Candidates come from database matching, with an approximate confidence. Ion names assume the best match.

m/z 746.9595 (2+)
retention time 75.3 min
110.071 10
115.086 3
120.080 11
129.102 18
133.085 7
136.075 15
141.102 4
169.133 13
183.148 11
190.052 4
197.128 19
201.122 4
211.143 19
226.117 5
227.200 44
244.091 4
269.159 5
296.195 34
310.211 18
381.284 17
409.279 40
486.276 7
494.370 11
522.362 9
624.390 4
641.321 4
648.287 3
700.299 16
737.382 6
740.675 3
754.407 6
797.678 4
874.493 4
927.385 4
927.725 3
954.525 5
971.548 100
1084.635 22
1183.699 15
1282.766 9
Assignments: 129.102 is y1-H2O+, 169.133 is PV-CO internal, 183.148 is a2+, 197.128 is PV internal, 201.122 is y2-NH3+, 211.143 is b2+, 226.117 is PQ internal, 296.195 is PVV internal, 310.211 is b3+, 381.284 is a4+, 409.279 is b4+, 486.276 is y9++, 494.370 is a5+, 522.362 is b5+, 641.321 is PQSTLN internal, 874.493 is y8+, 954.525 is y9-NH3+, 971.548 is y9+, 1084.635 is y10+, 1183.699 is y11+, 1282.766 is y12+
Peptide: LPVVLPQSTLNLAK
Conf.: 0.90
Formula: C69H121N17O19
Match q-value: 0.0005
Protein match: Serine protease 23 (PRSS23, O95084)
Location: 37-50
Taxon: Homo sapiens
Precursor neutral mass: 1491.904 Da

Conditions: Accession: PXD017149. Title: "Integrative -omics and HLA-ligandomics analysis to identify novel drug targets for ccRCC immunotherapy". Organism of origin: Homo sapiens. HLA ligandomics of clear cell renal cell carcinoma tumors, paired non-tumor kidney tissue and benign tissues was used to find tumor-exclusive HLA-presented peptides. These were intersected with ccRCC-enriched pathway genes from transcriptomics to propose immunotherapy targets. Recorded for this sample: material: tumor tissue; clinical group: clear cell renal cell carcinoma; extract: HLA class II peptides (Tü39 and L243 immunoprecipitation). The experiment did not involve protease digestion of the sample. Acquired on LTQ Orbitrap with HCD.